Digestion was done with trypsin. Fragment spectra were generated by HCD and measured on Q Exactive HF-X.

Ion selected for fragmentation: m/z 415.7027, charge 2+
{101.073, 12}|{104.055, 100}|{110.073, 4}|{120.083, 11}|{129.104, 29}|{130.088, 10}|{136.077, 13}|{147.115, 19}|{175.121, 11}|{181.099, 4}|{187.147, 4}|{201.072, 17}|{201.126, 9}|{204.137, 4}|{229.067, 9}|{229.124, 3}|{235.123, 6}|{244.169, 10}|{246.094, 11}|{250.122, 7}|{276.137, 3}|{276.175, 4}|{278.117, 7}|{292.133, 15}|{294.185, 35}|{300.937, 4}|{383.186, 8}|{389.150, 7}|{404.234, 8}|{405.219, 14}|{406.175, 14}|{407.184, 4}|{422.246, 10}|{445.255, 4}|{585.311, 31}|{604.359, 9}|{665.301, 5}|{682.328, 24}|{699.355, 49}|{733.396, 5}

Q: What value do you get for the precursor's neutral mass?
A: That works out to 829.391 Da: (m/z − 1.00728) × 2.

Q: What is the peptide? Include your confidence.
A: MGGYGAFK
Match probability: 0.99

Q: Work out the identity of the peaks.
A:
147.12: y1
294.19: y2
422.25: y4
585.31: y5
699.36: y7
246.09: b3
129.10: y1-18
130.09: y1-17
276.18: y2-18
404.23: y4-18
405.22: y4-17
682.33: y7-17
276.14: internal GAF
278.12: internal GGY
292.13: internal YGA
104.06: Imm-M
120.08: Imm-F
136.08: Imm-Y

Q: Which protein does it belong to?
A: Esterase family protein (KII88_04350, A0AB35FZA4, Leuconostoc gelidum), residues 126 to 133; the same sequence is also encoded elsewhere (other genes: 1).

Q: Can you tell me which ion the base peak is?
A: The ion Imm-M gives the peak at m/z 104.055; it corresponds to the immonium ion of methionine.

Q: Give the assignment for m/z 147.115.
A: Peak at m/z 147.115, assigned y1: the last residue (K), charge 1+.